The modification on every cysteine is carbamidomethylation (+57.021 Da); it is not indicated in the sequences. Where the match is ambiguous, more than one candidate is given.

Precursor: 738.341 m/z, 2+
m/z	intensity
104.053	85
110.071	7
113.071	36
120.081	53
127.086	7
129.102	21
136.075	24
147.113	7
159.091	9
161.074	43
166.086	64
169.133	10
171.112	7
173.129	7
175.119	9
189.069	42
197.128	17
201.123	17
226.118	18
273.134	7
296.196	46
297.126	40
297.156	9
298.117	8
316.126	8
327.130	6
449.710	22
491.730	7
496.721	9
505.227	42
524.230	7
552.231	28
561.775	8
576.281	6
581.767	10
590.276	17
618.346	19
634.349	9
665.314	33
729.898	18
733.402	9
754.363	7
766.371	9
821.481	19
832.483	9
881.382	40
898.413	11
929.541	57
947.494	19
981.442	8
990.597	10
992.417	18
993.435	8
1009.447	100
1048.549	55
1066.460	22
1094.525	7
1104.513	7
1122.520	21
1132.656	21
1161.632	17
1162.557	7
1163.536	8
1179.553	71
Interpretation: NWNHITDQIGMF
Posterior probability: 0.99
Alternatives: none found
Modifications: none
Calculated mass: 1474.6663 Da
Intensity explained: 54%
Cleavages seen: 8 of 11
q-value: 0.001
Order taken from the database: N1-H4
Ion assignments:
y1 166.086
y2 297.126
b4 552.231
b5 665.314
b6 766.371
b7 881.382
b8 1009.447
b8++ 505.227
b9 1122.520
b9++ 561.775
b10 1179.553
b10++ 590.276
b8-NH3 992.417
b9-H2O 1104.513
b10-NH3++ 581.767
a2 273.134
int(GM-CO) 161.074
int(IG) 171.112
int(GM) 189.069
M immonium 104.053
H immonium 110.071
F immonium 120.081
W immonium 159.091

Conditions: This sample is of Nezara viridula origin. Recorded for this sample: material: salivary glands; sex and stage: mature female; extract: soluble protein extract, trypsin digest. Protease: trypsin. The spectra were recorded on Q Exactive Plus.